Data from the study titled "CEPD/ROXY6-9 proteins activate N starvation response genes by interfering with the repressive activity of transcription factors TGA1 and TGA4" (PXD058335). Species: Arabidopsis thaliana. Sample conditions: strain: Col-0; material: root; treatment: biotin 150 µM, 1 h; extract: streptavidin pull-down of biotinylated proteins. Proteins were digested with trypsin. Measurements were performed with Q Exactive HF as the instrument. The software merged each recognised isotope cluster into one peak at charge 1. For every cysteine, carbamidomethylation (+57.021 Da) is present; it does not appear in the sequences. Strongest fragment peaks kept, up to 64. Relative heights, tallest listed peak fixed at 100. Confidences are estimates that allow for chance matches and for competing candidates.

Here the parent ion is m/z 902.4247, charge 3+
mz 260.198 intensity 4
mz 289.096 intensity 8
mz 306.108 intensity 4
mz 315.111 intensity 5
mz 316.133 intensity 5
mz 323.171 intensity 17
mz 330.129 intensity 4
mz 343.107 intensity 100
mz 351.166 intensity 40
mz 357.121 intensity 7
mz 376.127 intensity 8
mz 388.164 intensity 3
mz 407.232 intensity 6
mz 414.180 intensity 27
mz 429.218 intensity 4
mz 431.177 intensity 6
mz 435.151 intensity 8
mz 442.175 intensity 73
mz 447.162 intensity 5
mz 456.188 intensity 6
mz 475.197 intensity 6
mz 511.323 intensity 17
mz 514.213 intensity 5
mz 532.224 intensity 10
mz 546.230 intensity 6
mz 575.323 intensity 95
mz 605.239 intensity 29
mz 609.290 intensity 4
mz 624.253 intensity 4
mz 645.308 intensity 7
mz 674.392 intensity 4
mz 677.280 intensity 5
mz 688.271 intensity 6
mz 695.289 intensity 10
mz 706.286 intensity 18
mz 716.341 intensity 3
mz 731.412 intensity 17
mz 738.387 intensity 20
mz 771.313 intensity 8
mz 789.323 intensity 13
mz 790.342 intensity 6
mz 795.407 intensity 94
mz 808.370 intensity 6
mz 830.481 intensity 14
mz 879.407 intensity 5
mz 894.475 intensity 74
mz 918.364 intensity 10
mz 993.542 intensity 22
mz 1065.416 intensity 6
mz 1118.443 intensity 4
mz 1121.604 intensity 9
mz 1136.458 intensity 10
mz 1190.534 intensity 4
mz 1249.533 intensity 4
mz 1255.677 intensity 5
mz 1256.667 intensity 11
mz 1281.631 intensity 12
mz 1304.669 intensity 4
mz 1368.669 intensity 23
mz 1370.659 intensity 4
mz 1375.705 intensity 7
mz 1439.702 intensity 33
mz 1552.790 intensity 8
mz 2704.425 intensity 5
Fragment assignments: [(260.198, "y(2)"), (289.096, "internal CQ"), (316.133, "internal PAM(ox)"), (330.129, "internal EEA"), (343.107, "b(3)-NH3"), (376.127, "internal SCQ"), (388.164, "internal CQV"), (407.232, "y(3)"), (429.218, "internal PAM(ox)I"), (431.177, "internal TEEA"), (442.175, "b(4)-NH3"), (475.197, "internal SCQV"), (511.323, "y(5)-CH4SO"), (575.323, "y(5)"), (605.239, "b(5)-NH3"), (674.392, "y(6)-CH4SO"), (706.286, "b(6)-NH3"), (731.412, "y(7)-CH4SO"), (738.387, "y(6)"), (795.407, "y(7)"), (830.481, "y(8)-CH4SO"), (894.475, "y(8)"), (993.542, "y(9)"), (1065.416, "b(9)-NH3"), (1121.604, "y(10)"), (1136.458, "b(10)-NH3"), (1249.533, "b(11)-NH3"), (1281.631, "y(11)"), (1304.669, "y(12)-CH4SO"), (1368.669, "y(12)"), (1375.705, "y(13)-CH4SO"), (1439.702, "y(13)"), (1552.790, "y(14)")]
Match: QACVYTTEEAIASCQVVGYPAM(ox)IK
Probability correct: 99%
PTMs: oxidation on M22
Formula: C116H185N29O39S3
Share of listed intensity explained: 74%
Bonds covered: 12 of 23
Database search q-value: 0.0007
Observed mass: 2704.252 Da
Order not shown by the fragments: Q1-A10, P20-A21, I23-K24